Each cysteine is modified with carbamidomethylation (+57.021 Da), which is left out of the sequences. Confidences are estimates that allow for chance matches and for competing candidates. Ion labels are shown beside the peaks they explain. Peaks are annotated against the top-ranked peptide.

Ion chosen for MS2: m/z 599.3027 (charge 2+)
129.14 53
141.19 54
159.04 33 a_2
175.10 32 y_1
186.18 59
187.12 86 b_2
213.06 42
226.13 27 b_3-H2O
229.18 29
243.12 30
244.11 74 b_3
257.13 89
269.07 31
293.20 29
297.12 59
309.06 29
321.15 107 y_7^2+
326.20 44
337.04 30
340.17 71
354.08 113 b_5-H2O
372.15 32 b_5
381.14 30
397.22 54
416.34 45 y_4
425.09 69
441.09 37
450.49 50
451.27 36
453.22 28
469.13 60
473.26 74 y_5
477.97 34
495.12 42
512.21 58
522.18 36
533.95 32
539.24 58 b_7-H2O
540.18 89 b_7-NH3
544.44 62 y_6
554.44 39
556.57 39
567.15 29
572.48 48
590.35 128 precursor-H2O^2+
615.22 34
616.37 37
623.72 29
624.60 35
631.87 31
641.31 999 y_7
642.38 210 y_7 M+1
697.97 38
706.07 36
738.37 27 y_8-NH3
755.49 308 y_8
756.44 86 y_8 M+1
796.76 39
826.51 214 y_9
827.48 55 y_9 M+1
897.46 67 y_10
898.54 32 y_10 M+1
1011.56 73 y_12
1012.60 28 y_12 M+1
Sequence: GEGGAANPAGGAIR, probability 0.99
Mods: none
Error: +0.9 ppm
Share of listed intensity explained: 65%
Bonds covered: 10 of 13
Residues whose order the peaks leave open: G1-E2, G11-I13

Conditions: The origin of the sample is Methylorubrum extorquens PA1. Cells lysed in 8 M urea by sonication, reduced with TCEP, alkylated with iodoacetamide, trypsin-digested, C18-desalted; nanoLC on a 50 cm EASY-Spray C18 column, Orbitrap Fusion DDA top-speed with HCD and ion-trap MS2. Experimental condition: strain: PA1; material: bacterial cells; setting: in planta (Arabidopsis thaliana phyllosphere). Digestion: trypsin. Spectra were recorded on Orbitrap Fusion using HCD fragmentation. Fragment m/z values are accurate only to about 0.5.